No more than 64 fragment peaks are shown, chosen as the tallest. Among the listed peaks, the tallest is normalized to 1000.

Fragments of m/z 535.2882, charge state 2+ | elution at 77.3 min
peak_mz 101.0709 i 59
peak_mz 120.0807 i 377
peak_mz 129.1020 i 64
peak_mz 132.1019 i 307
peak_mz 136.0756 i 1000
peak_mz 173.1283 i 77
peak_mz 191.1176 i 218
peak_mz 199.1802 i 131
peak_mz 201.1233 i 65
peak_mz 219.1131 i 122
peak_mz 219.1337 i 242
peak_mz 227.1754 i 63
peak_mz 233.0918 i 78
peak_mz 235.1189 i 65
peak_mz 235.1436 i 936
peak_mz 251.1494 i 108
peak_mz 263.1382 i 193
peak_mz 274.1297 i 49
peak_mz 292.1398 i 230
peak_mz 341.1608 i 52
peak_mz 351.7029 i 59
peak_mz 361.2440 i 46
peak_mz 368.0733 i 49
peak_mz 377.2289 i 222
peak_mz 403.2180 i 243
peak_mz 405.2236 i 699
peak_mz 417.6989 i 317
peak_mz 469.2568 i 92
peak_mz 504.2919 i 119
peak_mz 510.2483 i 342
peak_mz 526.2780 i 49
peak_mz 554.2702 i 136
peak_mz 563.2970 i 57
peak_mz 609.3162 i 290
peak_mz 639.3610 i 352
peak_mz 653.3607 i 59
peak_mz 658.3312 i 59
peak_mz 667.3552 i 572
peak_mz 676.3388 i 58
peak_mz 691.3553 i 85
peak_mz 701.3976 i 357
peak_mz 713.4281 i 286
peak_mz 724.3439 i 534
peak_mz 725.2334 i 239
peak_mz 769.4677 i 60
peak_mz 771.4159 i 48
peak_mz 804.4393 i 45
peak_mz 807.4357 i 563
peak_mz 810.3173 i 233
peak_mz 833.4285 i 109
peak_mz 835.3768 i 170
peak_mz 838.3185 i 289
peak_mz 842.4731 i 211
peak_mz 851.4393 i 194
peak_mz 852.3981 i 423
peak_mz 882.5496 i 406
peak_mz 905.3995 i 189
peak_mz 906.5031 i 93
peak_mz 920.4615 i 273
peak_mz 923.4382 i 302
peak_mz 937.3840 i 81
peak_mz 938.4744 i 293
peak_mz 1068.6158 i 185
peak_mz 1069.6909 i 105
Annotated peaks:
y1	132.10
y2	219.13
y4	403.22
y6	653.36
y8	807.44
y9	906.50
b2	263.14
b5	554.27
b6	667.36
b8	851.44
b9	938.47
y2-H2O	201.12
b8-H2O	833.43
b9-H2O	920.46
a2	235.14
a6	639.36
parent-H2O++	526.28
int. GPH	292.14
int. GPHI	405.22
imm. Y	136.08
Plausible peptides:
#1 YVGPHIPSSL - 0.99
PTMs: none
Elemental formula: C50H76N12O14
Monoisotopic mass: 1068.5604 Da
Bond coverage: 7 of 9
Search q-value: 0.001
Source protein: BCL-6 corepressor (BCOR, Q6W2J9)
Protein positions: 252-261
Species: Homo sapiens
Measured neutral mass: 1068.562 Da
Order not shown by the fragments: G3-P4, P7-S8
Further peaks fit a co-eluting peptide: FAQDVGRMF (2+), giving b2 219.11, y4 510.25, y5 609.32, y6 724.34, y7 852.40, y8 923.44

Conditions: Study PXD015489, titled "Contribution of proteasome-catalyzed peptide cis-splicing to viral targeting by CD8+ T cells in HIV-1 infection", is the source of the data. This sample is of Homo sapiens origin. Experimental condition: strain: CD4.221 HLA-C*03:03 transfectant; material: B cell line cells; treatment: HIV-1 NL4-3 infection; extract: HLA class I-bound peptides (W6/32 immunoprecipitation). Which protease was used? None; the peptides were measured undigested. Source instrument: Orbitrap Fusion Lumos.